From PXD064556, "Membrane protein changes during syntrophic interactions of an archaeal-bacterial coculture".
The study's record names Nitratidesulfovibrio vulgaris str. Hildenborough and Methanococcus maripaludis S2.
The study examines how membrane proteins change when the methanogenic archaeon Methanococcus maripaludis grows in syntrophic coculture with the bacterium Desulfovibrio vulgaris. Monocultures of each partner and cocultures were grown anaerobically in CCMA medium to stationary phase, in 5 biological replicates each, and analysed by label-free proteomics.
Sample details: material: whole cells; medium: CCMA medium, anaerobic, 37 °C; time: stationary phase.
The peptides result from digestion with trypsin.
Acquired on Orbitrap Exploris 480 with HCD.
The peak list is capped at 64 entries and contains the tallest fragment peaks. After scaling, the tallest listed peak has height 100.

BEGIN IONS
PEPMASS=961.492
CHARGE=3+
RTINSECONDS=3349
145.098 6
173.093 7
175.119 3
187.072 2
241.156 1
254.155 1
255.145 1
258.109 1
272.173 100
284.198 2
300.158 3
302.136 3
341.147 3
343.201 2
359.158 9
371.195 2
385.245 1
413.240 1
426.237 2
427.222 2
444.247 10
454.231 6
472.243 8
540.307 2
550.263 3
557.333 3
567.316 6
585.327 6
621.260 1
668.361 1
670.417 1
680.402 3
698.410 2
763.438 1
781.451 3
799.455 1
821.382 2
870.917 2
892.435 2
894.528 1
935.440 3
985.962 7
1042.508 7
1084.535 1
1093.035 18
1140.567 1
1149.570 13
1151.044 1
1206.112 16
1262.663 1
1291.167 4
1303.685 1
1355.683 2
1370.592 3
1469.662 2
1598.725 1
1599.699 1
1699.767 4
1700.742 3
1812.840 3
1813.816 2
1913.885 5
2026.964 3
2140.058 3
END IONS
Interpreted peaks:
ion	m/z
y2	272.173
y19++	1093.035
y21++	1206.112
y20++	1149.570
a5	444.247
b4	359.158
b5	472.243
b2	173.093
y17++	985.962
y18++	1042.508
b6	585.327
b6-H2O	567.316
a2	145.098
b5-H2O	454.231
y23++	1291.167
a6	557.333
y4	550.263
y16++	935.440
b3	302.136
b7-H2O	680.402
b4-H2O	341.147
y1	175.119
b8-H2O	781.451
internal-EGI	300.158
b7	698.410
y14++	821.382
y15++	870.917
y7	892.435
y24++	1355.683
internal-EG	187.072
internal-GIL	284.198
internal-AEGI	371.195
internal-EGIL	413.240
y2-NH3	255.145
internal-AEG	258.109
a7	670.417
b8	799.455
b9-H2O	894.528
y22++	1262.663
y20-H2O++	1140.567
Top hit: TAEGILLTLTEVGYATLEDRADYDPR
Confidence: 99%
Monoisotopic mass: 2881.4345 Da; Explained intensity: 85%; Bond coverage: 15 of 25; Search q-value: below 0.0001; Organism: Nitratidesulfovibrio vulgaris; Observed mass: 2881.454 Da; Order taken from the database: T1-A2, G13-D19, R20-D22, Y23-D24